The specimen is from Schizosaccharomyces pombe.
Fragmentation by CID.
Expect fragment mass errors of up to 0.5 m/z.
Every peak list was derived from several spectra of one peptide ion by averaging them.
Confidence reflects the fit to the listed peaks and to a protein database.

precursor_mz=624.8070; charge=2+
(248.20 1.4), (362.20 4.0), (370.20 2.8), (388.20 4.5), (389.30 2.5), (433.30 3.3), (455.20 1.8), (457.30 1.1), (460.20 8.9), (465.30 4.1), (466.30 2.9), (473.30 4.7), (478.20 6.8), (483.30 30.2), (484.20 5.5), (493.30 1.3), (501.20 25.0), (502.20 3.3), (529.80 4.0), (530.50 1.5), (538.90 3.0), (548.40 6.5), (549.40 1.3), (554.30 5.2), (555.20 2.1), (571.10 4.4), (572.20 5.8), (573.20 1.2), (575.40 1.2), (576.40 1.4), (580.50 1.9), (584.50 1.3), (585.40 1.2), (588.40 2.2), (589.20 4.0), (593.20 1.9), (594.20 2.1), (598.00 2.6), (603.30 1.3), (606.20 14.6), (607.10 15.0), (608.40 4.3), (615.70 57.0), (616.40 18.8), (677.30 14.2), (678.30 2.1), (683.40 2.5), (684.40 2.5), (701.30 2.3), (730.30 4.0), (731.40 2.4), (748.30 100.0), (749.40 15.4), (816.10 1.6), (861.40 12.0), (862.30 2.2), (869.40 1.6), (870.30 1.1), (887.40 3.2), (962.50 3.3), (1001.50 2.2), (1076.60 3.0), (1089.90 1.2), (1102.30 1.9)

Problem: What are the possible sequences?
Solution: {"ATNTIAEDANTK": "99%"}

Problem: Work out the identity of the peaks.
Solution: [(748.30, "y7"), (615.70, "parent-H2O(2+)"), (483.30, "b5-H2O"), (501.20, "b5"), (749.40, "y7 iso1"), (677.30, "y6"), (861.40, "y8"), (572.20, "b6"), (554.30, "b6-H2O"), (473.30, "a5"), (388.20, "b4"), (362.20, "y3"), (730.30, "y7-H2O"), (962.50, "y9"), (502.20, "b5 iso1"), (433.30, "y4"), (887.40, "b9"), (538.90, "y10(2+)"), (1076.60, "y10"), (370.20, "b4-H2O"), (684.40, "b7-NH3"), (683.40, "b7-H2O"), (701.30, "b7"), (862.30, "y8 iso1"), (1001.50, "b10"), (678.30, "y6 iso1"), (869.40, "b9-H2O"), (573.20, "b6 iso1")]

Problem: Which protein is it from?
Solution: ATP-dependent RNA helicase dbp5 (dbp5, Q09747), residues 68 to 79.

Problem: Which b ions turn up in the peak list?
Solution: b4, b5, b6, b7, b9 and b10.

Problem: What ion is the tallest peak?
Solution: At m/z 748.30: y7, corresponding to the last 7 residues (AEDANTK), charge 1+.

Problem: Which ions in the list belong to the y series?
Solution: y3, y4, y6, y7, y8, y9 and y10.